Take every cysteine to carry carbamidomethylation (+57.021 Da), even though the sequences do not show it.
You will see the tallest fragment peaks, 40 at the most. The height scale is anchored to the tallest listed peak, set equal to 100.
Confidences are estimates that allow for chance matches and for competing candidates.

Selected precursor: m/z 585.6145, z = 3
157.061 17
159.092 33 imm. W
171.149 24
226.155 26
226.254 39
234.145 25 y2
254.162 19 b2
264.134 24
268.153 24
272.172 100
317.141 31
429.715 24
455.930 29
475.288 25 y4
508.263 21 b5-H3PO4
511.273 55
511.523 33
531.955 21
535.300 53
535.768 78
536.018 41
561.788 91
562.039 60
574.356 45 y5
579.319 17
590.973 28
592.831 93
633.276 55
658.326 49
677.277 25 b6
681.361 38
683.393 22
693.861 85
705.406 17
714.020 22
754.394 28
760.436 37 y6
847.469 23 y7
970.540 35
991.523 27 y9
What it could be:
  RPAS[Phospho]NASGSSWVQLSK 98%
Modifications: phosphorylation on S4; Precursor error: +3.9 ppm; Explained intensity: 18%; Backbone bonds with an ion: 8 of 15; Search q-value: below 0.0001; Precursor neutral mass: 1753.822 Da

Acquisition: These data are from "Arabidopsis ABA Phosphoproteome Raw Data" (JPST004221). Taxonomy: Arabidopsis thaliana. Sample conditions: strain: Col-0; genotype: wild type; material: shoot; treatment: abscisic acid (ABA); dose: 50 µM; time: 90 min; extract: phosphopeptide enrichment (HAMMOC). Enzymatic digestion was performed using trypsin. Note that the data were acquired on Q Exactive with HCD fragmentation.